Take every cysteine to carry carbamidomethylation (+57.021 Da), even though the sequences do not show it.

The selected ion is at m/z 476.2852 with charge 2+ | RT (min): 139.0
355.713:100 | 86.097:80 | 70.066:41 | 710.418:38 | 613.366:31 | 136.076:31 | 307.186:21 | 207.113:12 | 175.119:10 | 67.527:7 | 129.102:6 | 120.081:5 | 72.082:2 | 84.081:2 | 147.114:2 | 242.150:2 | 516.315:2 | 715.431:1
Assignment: AGLPPLLDR 0.98
PTMs: none; Formula: C43H74N12O12; Precursor mass error: +1.0 ppm; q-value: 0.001; Source protein: dTDP-4-dehydrorhamnose reductase (PP_0500, Q88QJ2); Location: 281-289; Organism: Pseudomonas putida; Order not shown by the fragments: A1-L3, L6-D8
Matched peaks: 175.119 is y1+, 516.315 is y4+, 613.366 is y5+, 307.186 is y5++, 710.418 is y6+, 355.713 is y6++, 242.150 is b3+, 70.066 is imm P, 86.097 is imm L/I

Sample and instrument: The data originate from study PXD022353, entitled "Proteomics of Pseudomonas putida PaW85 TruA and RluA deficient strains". Material from Pseudomonas putida KT2440 was analysed. Sample conditions: strain: PaW85 (KT2440 isogenic); material: whole cells; genotype: wild type; medium: M9 glucose + casamino acids; time: mid-log phase. The sample was digested using trypsin. Measured on LTQ Orbitrap XL.